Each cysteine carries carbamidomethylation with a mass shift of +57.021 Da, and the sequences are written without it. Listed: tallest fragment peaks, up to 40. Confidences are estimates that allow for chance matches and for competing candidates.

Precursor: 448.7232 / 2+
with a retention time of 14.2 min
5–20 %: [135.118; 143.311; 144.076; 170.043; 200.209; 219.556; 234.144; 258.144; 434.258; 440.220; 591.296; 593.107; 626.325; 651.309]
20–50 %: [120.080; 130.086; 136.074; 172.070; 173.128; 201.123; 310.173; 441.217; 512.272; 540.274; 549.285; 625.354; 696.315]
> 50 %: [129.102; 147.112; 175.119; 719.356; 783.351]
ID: LSM[Oxidation]DSLSK (secure)
Error: -0.3 ppm
Protein match: Vacuolar protein sorting-associated protein 8 central domain-containing protein (vps-8, A3QMB3)
Organism: Caenorhabditis elegans
Measured neutral mass: 895.432 Da
Order not shown by the fragments: S5-L6
What each peak is:
- y1-18, 129.10
- y1-17, 130.09
- y1, 147.11
- a2, 173.13
- b2, 201.12
- y2, 234.14
- y4, 434.26
- y5, 549.29
- y6, 696.32
- y7-64, 719.36
- y7, 783.35

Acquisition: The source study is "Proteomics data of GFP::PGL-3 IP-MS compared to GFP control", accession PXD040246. Biological source: Caenorhabditis elegans. Protein cleavage by trypsin. Instrument = Orbitrap Exploris 480; fragmentation = HCD.